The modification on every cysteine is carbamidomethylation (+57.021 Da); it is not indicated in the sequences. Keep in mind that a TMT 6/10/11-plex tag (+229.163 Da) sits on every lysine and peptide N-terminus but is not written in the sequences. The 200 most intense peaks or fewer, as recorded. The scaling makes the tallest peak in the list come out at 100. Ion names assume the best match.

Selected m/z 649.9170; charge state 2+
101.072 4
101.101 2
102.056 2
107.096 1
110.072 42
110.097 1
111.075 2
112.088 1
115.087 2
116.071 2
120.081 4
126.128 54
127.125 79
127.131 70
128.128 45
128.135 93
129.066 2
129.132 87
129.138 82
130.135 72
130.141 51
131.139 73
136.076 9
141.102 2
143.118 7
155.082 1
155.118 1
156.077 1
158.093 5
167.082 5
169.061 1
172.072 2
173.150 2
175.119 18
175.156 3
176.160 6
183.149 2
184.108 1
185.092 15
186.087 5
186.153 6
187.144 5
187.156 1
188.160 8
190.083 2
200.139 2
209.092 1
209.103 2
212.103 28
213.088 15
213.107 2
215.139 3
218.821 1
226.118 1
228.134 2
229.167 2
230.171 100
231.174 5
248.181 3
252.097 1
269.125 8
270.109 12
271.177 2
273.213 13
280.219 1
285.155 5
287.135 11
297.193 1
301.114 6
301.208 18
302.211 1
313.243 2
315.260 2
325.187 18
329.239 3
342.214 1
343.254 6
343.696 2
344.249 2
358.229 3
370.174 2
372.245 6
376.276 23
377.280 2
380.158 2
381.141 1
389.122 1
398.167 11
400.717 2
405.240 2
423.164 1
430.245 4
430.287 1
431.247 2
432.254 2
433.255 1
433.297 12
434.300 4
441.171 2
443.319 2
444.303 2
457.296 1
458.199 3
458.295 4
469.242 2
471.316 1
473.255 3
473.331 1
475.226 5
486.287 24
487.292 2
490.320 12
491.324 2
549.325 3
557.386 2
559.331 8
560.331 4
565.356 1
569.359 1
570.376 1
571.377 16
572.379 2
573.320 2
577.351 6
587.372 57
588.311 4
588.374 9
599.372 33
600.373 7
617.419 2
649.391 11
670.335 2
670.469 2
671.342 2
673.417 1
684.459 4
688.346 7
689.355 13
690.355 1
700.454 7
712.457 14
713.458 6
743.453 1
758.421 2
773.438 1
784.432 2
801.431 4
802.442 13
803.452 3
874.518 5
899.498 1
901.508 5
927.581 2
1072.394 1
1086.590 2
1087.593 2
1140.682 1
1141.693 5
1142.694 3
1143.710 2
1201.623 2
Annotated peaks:
126.13: reporter
127.13: reporter
127.13: reporter
128.13: reporter
128.14: reporter
129.13: reporter
129.14: reporter
130.14: reporter
130.14: reporter
131.14: reporter
186.09: AGG internal
212.10: PGG internal
213.11: PGG internal iso1
228.13: GGL internal
230.17: whole tag
231.17: whole tag iso1
273.21: a1
301.21: b1
302.21: b1 iso1
325.19: LPGG internal
342.21: y5-NH3²⁺
344.25: a2
372.25: b2
376.28: y1
377.28: y1 iso1
433.30: y2
434.30: y2 iso1
458.30: a4
486.29: b4
487.29: b4 iso1
490.32: y3
491.32: y3 iso1
569.36: y4-H2O
571.38: a5
572.38: a5 iso1
587.37: y4
588.37: y4 iso1
599.37: b5
600.37: b5 iso1
684.46: a6
700.45: y5
712.46: b6
713.46: b6 iso1
927.58: y8
Top candidate: AAGGLLPGGK
P(correct): 99%
Alternatives: n/a
Modified residues: only the fixed ones; Calculated monoisotopic mass: 1297.8124 Da; Precursor mass error: +5.4 ppm; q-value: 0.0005; Protein match: Striatin-interacting protein 1 (Strip1, Q8C079); Location: 38-47

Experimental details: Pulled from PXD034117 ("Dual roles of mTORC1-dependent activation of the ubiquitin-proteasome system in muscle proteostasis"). Taxonomy: Mus musculus. Peptides were produced with trypsin as the protease. For these measurements the instrument was Q Exactive HF.